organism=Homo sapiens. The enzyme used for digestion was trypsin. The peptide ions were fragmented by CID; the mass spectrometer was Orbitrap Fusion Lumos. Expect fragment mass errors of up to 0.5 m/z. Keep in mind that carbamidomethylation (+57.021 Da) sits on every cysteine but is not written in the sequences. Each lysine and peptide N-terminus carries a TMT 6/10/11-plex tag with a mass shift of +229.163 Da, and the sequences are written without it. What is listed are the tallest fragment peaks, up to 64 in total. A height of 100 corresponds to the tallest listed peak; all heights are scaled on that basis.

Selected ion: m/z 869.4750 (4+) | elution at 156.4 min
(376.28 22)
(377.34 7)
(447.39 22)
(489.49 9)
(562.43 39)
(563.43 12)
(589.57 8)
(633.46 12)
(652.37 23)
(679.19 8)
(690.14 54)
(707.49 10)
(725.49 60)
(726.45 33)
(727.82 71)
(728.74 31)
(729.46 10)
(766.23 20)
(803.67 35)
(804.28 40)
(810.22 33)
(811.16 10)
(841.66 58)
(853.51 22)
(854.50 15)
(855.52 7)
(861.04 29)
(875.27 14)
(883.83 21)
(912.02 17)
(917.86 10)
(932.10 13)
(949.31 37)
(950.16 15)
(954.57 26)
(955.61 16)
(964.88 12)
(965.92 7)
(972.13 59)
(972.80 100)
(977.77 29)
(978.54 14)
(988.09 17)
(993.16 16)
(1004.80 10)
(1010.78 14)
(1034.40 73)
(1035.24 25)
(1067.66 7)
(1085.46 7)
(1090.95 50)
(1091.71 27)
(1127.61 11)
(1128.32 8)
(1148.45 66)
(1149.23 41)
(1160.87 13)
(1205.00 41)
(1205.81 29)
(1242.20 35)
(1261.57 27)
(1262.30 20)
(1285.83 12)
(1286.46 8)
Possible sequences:
#1 SAEGAPQKEVYFMGLIDILTQYDAK | 0.99
Modifications: only the fixed ones
Formula: C150[13C]12H255N32[15N]3O46S
Monoisotopic mass: 3473.8725 Da
Share of listed intensity explained: 43%
Cleavages seen: 17 of 24
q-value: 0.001
Protein: Phosphatidylinositol 5-phosphate 4-kinase type-2 gamma (PIP4K2C, Q8TBX8)
Position in protein: 358-382
Neutral mass: 3473.871 Da
Peak identities:
y1+: 376.28
y2+: 447.39
y3+: 562.43
y4+: 725.49
y5+: 853.51
y6+: 954.57
y7+: 1067.66
y15++: 1010.78
y19+++: 912.02
b9++: 679.19
b11++: 810.22
b12++: 883.83
b13++: 949.31
b14++: 977.77
b15++: 1034.40
b16++: 1090.95
b17++: 1148.45
b18++: 1205.00
b19++: 1261.57
y4-H2O+: 707.49
a3+: 489.49
y1+ isotope: 377.34
y3+ isotope: 563.43
y4+ isotope: 726.45
y5+ isotope: 854.50
y6+ isotope: 955.61